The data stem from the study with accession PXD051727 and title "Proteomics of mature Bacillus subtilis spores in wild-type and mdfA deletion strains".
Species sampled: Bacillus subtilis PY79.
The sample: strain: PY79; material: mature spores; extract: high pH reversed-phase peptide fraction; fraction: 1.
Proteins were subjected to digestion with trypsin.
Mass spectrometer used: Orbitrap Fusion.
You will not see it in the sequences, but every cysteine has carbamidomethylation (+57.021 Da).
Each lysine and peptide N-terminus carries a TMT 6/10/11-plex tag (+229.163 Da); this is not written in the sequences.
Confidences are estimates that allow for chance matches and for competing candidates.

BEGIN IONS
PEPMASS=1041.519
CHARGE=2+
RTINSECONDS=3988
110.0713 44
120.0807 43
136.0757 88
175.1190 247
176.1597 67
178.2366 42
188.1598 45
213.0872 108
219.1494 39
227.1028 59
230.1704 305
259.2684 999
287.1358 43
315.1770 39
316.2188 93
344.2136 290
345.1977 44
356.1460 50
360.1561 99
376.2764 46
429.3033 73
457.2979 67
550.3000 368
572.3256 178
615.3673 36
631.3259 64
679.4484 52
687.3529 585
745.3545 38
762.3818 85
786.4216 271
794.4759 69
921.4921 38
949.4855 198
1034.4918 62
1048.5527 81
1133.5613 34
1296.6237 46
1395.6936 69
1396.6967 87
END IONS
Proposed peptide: NIDN(+0.98)VYVSANPDFVER
Certainty: almost certain, 99%
PTMs: deamidation on N4; Chemical formula: C89[13C]4H141N22[15N]O31; Intensity explained: 68%; Protein: Probable spore germination lipoprotein YhcN (yhcN, P54598); Residues whose order the peaks leave open: S8-N10, P11-D12, F13-E15
Fragment ions: b4+ at 687.3529 | y4+ at 550.3000 | tag ion at 230.1704 | b1+ at 344.2136 | b5+ at 786.4216 | y1+ at 175.1190 | b6+ at 949.4855 | b3+ at 572.3256 | internal PD at 213.0872 | internal PDF at 360.1561 | a1+ at 316.2188 | imm(Y) at 136.0757 | y12+ isotope at 1396.6967 | y6+ at 762.3818 | b7+ at 1048.5527 | a2+ at 429.3033 | y12+ at 1395.6936 | b2+ at 457.2979 | y9+ at 1034.4918 | y11+ at 1296.6237 | y2-NH3+ at 287.1358 | imm(F) at 120.0807 | a6+ at 921.4921 | y6-NH3+ at 745.3545 | y10+ at 1133.5613